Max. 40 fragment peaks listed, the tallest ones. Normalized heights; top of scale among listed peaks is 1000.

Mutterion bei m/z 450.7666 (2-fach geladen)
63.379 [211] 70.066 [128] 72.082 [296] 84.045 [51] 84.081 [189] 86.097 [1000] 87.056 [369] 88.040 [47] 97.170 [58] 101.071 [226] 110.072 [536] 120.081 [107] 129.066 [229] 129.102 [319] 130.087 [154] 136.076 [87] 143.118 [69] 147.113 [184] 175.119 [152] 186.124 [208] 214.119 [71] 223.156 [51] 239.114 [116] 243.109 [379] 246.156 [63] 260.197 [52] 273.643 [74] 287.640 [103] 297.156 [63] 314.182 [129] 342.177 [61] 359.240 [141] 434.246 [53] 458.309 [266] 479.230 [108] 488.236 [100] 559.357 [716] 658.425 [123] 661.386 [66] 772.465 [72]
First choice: GANVTVIAR
ID confidence: secure, 99%
Chemical formula: C38H69N13O12; Mass error: -0.2 ppm; Protein match: 3-dehydrosphinganine reductase (Kdsr, Q9VBU5); Measured neutral mass: 899.519 Da
Fragment annotation: [(72.082, "immonium V"), (86.097, "immonium L/I"), (87.056, "immonium N"), (101.071, "a2"), (129.066, "b2"), (175.119, "y1"), (186.124, "internal NV-CO"), (214.119, "internal NV"), (243.109, "b3"), (246.156, "y2"), (314.182, "a4"), (342.177, "b4"), (359.240, "y3"), (458.309, "y4"), (559.357, "y5"), (658.425, "y6"), (772.465, "y7")]

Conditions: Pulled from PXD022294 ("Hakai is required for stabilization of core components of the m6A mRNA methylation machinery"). The sample was sourced from Drosophila melanogaster. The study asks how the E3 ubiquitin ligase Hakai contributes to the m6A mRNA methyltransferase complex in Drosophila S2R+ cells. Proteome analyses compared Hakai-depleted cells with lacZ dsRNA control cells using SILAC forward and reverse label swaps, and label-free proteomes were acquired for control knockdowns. Experimental condition: strain: S2R+; material: cells; genotype: control knockdown (lacZ dsRNA). Proteins were proteolysed with trypsin. Instrument = Q Exactive Plus; fragmentation = HCD.